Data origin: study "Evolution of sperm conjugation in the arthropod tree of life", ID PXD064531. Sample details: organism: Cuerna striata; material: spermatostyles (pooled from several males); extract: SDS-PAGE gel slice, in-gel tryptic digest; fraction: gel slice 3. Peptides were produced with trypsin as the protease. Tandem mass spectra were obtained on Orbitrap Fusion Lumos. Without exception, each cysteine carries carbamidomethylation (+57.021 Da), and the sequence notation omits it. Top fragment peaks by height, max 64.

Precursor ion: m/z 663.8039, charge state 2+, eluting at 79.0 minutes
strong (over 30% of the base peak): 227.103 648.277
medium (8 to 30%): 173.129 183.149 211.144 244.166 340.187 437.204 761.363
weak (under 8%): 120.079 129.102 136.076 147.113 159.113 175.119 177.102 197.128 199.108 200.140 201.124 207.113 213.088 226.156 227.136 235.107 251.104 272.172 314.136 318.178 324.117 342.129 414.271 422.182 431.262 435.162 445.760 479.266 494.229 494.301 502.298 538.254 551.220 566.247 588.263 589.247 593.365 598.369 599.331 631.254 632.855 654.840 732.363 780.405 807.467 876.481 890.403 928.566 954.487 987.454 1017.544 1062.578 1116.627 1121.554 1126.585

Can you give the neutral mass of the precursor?
1325.593 Da, where the mass equals 2 times (m/z − 1.00728).

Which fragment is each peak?
175.119 = y1 | 183.149 = LP-CO internal | 197.128 = a2 | 199.108 = PE-CO internal | 207.113 = b2-H2O | 211.144 = LP internal | 213.088 = DP internal | 227.103 = PE internal | 314.136 = PES internal | 324.117 = DPE-H2O internal | 340.187 = PEL internal | 342.129 = DPE internal | 422.182 = y3 | 437.204 = b4 | 494.229 = y8++ | 538.254 = a5 | 551.220 = y4 | 566.247 = b5 | 631.254 = y5-NH3 | 648.277 = y5 | 761.363 = y6 | 890.403 = y7 | 987.454 = y8

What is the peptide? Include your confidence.
- [Gln->pyro-Glu]-QLDPELPESCR, near certain

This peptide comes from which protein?
NADH dehydrogenase [ubiquinone] 1 alpha subcomplex subunit 10, mitochondrial (g.27395, A0A1B6FVR3, Cuerna arida), residues 131 to 141.